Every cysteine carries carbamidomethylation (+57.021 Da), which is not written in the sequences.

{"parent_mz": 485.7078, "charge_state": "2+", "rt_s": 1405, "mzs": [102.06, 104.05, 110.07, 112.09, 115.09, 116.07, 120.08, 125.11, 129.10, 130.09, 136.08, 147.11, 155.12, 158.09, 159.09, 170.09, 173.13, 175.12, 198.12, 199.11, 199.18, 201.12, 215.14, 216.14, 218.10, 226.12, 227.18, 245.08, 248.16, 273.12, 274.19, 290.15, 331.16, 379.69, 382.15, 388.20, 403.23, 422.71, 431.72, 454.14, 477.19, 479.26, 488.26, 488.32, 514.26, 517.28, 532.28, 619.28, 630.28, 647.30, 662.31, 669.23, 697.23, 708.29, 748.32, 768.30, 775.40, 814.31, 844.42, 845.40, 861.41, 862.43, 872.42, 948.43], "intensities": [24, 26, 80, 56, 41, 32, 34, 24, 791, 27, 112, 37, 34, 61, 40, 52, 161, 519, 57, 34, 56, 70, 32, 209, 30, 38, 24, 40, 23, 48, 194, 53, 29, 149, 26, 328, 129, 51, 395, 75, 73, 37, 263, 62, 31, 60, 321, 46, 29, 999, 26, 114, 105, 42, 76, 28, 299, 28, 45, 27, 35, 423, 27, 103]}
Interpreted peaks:
ion	m/z
immonium E	102.06
immonium M	104.05
immonium R-NH3	112.09
y1-NH3+	158.09
y1+	175.12
a2+	218.10
y2+	274.19
y3+	403.23
b4+	454.14
p-NH3++	477.19
y4+	517.28
a6+	669.23
b6+	697.23
y6-NH3+	708.29
Leading candidate: NMADNEVR + a sodium ion in place of a proton (+21.982 Da) (site open)
Probability: 90%
Runners-up: none close
Observed mass: 969.401 Da

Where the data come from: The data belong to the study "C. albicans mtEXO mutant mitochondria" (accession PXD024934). The sample is from Candida albicans. Experimental condition: material: isolated mitochondria; extract: FASP trypsin digest. For digestion, trypsin was used. Fragmentation: HCD; instrument: LTQ Orbitrap Elite.